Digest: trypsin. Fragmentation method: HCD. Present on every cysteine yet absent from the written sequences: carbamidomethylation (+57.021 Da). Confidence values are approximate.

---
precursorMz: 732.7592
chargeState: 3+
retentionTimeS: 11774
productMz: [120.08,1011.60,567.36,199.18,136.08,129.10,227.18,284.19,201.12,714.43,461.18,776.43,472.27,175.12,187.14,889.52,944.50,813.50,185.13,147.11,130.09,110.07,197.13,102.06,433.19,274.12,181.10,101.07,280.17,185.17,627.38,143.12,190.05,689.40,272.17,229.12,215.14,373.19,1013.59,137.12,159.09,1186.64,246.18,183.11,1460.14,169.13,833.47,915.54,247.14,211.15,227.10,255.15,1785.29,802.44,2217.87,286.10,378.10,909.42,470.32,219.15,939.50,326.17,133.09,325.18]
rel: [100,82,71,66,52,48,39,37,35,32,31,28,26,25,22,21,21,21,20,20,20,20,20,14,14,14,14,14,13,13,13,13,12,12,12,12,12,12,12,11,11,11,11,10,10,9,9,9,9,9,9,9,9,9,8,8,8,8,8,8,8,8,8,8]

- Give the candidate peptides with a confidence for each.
  LLM(ox)DDLKVLQPTVFPVVPR, probability 0.99

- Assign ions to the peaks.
  120.08 is imm(F) | 1011.60 is y9 | 567.36 is y5 | 199.18 is a2 | 227.18 is b2 | 714.43 is y6 | 175.12 is y1 | 813.50 is y7 | 101.07 is imm(Q) | 272.17 is y2 | 255.15 is y2-NH3 | 378.10 is int M(ox)DD